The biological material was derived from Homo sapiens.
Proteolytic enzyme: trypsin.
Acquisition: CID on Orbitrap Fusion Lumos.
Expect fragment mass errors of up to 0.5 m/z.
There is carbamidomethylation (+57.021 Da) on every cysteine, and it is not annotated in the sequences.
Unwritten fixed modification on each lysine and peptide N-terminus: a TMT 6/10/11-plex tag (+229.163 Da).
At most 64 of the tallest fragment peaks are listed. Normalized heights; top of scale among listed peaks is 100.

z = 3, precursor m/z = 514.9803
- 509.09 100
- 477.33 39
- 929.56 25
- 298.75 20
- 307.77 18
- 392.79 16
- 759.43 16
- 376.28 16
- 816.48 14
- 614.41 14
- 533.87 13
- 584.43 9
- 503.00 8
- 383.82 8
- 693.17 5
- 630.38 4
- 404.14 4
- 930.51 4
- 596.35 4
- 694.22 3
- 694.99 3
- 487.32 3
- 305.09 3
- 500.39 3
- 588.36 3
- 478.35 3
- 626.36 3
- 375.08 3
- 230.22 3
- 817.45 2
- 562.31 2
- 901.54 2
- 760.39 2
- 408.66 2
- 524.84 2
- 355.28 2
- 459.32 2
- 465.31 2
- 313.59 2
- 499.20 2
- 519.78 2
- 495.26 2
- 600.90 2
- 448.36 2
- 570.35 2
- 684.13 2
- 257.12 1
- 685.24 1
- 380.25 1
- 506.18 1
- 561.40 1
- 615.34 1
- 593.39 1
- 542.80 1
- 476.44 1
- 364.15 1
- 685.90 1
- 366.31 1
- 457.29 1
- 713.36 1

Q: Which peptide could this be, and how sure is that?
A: LSSLEGLHTK (confident)

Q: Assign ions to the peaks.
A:
| m/z | ion |
|---|---|
| 509.09 | parent-H2O(3+) |
| 477.33 | y2 |
| 929.56 | b7 |
| 307.77 | y3(2+) |
| 392.79 | y5(2+) |
| 759.43 | b5 |
| 376.28 | y1 |
| 816.48 | b6 |
| 614.41 | y3 |
| 533.87 | b8(2+) |
| 584.43 | b9(2+) |
| 383.82 | y5-H2O(2+) |
| 630.38 | b4 |
| 930.51 | b7 isotope |
| 596.35 | y3-H2O |
| 478.35 | y2 isotope |
| 817.45 | b6 isotope |
| 760.39 | b5 isotope |
| 615.34 | y3 isotope |

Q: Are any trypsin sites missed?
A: No, none.